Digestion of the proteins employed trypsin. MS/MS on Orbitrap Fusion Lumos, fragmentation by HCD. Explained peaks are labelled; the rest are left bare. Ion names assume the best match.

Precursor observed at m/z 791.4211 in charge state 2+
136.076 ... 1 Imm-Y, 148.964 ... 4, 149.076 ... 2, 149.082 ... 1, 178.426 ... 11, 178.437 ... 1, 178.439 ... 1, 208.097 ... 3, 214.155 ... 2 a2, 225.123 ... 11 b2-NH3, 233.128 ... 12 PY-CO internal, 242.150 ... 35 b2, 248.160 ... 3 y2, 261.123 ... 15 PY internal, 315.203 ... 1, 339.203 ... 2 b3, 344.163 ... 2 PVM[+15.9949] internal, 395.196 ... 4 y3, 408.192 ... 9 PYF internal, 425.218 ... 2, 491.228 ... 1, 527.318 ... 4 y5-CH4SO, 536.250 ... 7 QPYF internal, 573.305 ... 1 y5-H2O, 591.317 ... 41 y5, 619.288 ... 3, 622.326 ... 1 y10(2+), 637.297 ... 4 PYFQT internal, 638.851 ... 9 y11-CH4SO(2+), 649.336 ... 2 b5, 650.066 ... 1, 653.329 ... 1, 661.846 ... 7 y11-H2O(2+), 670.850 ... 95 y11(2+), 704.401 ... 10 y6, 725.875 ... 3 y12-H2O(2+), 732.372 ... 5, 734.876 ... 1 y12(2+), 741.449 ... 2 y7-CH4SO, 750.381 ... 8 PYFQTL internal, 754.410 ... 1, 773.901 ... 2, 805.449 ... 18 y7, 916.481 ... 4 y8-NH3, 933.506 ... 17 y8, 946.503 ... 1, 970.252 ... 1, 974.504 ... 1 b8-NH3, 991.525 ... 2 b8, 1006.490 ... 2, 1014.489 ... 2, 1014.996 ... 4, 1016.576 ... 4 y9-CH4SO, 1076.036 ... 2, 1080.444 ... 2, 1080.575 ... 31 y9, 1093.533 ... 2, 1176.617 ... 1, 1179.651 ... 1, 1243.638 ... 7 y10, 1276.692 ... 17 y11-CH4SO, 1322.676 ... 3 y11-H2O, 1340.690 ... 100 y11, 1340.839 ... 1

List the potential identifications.
- LQPYFQTLPVM[+15.9949]TK, probability 0.99

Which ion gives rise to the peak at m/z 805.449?
Assignment for m/z 805.449: y7, i.e. the last 7 residues (TLPVMTK), charge 1+.

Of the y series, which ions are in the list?
y2, y3, y5, y6, y7, y8, y9, y10, y11 and y12.

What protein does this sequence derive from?
Bactericidal permeability-increasing protein (BPI, P17213), residues 217 to 229.

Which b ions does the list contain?
b2, b3, b5 and b8.